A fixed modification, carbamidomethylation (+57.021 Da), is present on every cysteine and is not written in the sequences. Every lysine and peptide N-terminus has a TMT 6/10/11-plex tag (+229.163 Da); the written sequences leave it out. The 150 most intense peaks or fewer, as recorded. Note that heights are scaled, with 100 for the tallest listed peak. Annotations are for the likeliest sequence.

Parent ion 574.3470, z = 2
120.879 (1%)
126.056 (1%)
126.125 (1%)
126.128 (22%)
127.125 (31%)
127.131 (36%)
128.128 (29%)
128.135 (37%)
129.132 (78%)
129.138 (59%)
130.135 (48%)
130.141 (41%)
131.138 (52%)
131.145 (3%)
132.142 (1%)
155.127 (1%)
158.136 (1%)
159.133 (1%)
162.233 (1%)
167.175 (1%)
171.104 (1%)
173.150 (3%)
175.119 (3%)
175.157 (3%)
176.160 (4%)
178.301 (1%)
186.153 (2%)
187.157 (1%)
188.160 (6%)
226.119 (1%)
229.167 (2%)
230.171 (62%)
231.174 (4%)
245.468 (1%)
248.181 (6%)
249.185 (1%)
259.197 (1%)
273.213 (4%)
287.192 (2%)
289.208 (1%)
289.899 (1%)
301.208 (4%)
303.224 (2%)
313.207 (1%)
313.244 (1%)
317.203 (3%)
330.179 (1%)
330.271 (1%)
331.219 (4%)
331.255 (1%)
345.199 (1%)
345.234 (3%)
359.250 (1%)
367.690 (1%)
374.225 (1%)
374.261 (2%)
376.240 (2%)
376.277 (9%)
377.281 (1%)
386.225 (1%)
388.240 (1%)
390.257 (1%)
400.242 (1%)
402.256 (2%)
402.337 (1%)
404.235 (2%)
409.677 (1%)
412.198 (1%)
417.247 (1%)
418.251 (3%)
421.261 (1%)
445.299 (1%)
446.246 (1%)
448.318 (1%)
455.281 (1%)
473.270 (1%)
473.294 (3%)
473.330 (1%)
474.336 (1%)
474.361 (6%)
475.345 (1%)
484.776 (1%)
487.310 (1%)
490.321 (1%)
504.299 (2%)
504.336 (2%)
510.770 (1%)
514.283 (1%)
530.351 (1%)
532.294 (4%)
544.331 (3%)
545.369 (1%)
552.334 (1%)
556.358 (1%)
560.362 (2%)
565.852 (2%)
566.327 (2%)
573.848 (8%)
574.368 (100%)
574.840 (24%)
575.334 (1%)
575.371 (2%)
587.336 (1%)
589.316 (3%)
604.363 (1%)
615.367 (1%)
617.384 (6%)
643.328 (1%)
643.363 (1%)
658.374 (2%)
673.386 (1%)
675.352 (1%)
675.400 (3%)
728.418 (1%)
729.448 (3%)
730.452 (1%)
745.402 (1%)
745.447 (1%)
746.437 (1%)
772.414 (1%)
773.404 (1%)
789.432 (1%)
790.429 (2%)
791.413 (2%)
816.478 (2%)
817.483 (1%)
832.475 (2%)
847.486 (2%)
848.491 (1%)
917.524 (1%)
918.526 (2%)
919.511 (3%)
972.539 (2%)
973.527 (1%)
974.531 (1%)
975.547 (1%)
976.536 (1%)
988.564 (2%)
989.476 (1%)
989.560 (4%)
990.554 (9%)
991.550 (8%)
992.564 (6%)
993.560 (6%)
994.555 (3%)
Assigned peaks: 376.277 = y1; 490.321 = y2; 604.363 = y3; 675.400 = y4; 746.437 = y5; 847.486 = y6; 301.208 = b1; 402.256 = b2; 473.294 = b3; 544.331 = b4; 658.374 = b5; 772.414 = b6; 359.250 = y1-NH3; 587.336 = y3-NH3; 455.281 = b3-H2O; 273.213 = a1; 374.261 = a2; 445.299 = a3; 230.171 = intact tag; 126.125 = reporter; 126.128 = reporter; 127.125 = reporter; 127.131 = reporter; 128.128 = reporter; 128.135 = reporter; 129.132 = reporter; 129.138 = reporter; 130.135 = reporter; 130.141 = reporter; 131.138 = reporter; 131.145 = reporter; 132.142 = reporter isotope; 231.174 = intact tag isotope; 377.281 = y1 isotope; 848.491 = y6 isotope
Call: ATAANNK - near certain
Chemical formula: C43[13C]8H88N12[15N]2O15 | Calculated monoisotopic mass: 1146.6763 Da | Backbone bonds with an ion: 6 of 6 | Organism: Mus musculus | Precursor neutral mass: 1146.679 Da

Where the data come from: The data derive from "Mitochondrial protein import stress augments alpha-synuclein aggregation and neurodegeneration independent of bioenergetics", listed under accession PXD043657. Organism: Mus musculus. Sample details: material: spinal cord, Triton X-100 insoluble fraction; extract: 0.5% Triton X-100 insoluble fraction. Cleaved with trypsin. For these measurements the instrument was Orbitrap Fusion Lumos.